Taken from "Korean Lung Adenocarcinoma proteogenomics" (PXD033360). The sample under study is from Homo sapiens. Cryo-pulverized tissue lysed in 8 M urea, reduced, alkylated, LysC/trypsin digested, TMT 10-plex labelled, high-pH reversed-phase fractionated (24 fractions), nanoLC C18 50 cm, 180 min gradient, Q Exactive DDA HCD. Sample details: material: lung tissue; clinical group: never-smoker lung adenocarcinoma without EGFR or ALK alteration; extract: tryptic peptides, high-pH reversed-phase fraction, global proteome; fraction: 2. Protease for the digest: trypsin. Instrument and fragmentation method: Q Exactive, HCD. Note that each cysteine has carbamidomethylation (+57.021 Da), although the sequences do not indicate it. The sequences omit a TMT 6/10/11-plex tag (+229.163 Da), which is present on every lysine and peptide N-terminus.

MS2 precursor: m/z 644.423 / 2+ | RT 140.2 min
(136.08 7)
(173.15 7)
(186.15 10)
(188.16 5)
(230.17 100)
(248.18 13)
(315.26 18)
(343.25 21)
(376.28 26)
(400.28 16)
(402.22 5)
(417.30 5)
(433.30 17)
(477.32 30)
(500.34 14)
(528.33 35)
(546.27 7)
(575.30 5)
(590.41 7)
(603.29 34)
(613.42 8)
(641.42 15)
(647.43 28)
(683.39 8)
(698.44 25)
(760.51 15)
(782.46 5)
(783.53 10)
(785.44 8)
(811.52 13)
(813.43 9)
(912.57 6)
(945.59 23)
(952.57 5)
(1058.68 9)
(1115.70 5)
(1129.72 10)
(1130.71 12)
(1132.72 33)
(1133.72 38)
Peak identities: 376.28 = y1, 477.32 = y2, 590.41 = y3, 647.43 = y4, 760.51 = y5, 945.59 = y7, 343.25 = b1, 400.28 = b2, 528.33 = b3, 641.42 = b4, 698.44 = b5, 811.52 = b6, 912.57 = b7, 315.26 = a1, 500.34 = a3, 613.42 = a4, 783.53 = a6, 230.17 = whole tag
Sequence: LGQLGITK [99%]
PTMs: only the fixed ones
Molecular formula: C53[13C]8H108N12[15N]2O15
Intensity explained: 62%
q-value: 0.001
Protein: Alpha-1-antitrypsin (SERPINA1, P01009)
Precursor neutral mass: 1286.831 Da